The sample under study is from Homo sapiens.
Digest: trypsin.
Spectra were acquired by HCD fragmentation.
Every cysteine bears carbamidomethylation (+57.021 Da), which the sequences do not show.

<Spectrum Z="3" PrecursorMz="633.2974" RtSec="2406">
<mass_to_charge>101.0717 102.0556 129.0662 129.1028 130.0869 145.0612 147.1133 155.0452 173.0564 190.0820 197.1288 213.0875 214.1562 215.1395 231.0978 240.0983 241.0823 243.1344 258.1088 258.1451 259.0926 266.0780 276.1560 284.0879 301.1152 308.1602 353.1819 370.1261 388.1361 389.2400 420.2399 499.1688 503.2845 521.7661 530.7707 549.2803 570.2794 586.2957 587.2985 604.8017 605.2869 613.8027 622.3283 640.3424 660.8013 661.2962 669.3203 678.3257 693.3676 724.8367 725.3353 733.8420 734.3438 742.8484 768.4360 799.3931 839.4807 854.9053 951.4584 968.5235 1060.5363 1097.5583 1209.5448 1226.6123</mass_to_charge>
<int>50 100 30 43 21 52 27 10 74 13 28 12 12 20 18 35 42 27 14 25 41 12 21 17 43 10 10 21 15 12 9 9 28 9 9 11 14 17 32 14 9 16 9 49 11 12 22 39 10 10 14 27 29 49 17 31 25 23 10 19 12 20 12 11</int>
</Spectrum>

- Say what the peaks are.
  102.06: Imm-E, 173.06: b1, 145.06: a1, 101.07: Imm-Q, 640.34: y5, 742.85: y12++, 129.10: y1-H2O, 301.12: b2, 241.08: int(EE-H2O), 259.09: int(EE), 678.33: y11++, 799.39: y13++, 734.34: y12-NH3++, 503.28: y4, 733.84: y12-H2O++, 243.13: int(LE), 147.11: y1, 839.48: y7, 258.15: y2-H2O, 854.91: y14-NH3++, 669.32: y11-H2O++, 370.13: int(EEE-H2O), 276.16: y2, 130.09: y1-NH3, 1097.56: y9, 215.14: int(LE-CO), 968.52: y8, 231.10: int(EE-CO), 284.09: b2-NH3, 768.44: y6, 613.80: y10++, 388.14: int(EEE), 604.80: y10-H2O++, 389.24: y3, 1226.61: y10, 549.28: y9++, 622.33: y5-H2O, 420.24: y7++, 605.29: y10-NH3++

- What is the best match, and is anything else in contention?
  [Carbamyl]-EQLEEEEEAKHNLEK (0.99)